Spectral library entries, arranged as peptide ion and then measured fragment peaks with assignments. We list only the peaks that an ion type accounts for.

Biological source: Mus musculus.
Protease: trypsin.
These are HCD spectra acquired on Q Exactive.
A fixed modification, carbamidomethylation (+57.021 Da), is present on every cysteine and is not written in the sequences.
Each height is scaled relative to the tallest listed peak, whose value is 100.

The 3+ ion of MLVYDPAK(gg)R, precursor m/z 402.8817
86.097 , 61 [immonium L/I]
88.039 , 11 [immonium D]
104.053 , 57 [immonium M]
136.076 , 59 [immonium Y]
175.119 , 22 [y1]
185.165 , 29 [internal LV-28]
213.160 , 12 [internal LV]
217.137 , 100 [a2]
235.144 , 35 [internal VY-28]
245.131 , 43 [b2]
251.102 , 6 [internal YD-28]
263.140 , 12 [internal VY]
279.097 , 9 [internal YD]
293.177 , 59 [y4^2]
344.198 , 12 [b3]
378.166 , 13 [internal VYD]
417.256 , 22 [y2]
488.294 , 23 [y3]
585.347 , 99 [y4]
700.376 , 29 [y5]
863.437 , 18 [y6]
How sure: very high

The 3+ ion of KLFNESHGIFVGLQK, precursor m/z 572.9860
120.081 , 32 [immonium F]
129.102 , 100 [y1-18]
130.086 , 19 [y1-17]
147.113 , 22 [y1]
171.113 , 5 [internal GI]
257.161 , 14 [y2-18]
258.144 , 20 [y2-17]
275.171 , 11 [y2]
389.252 , 11 [b3]
428.719 , 11 [b7^2]
445.276 , 17 [y4]
448.719 , 7 [b8-17^2]
457.229 , 33 [b8^2]
513.771 , 14 [b9^2]
544.345 , 6 [y5]
567.309 , 12 [p-17^3]
665.349 , 19 [b12^2]
691.414 , 25 [y6]
719.378 , 5 [b6]
729.874 , 5 [y13-17^2]
738.386 , 19 [y13^2]
794.929 , 20 [y14^2]
804.500 , 5 [y7]
861.519 , 35 [y8]
913.456 , 5 [b8]
998.577 , 12 [y9]
How sure: very high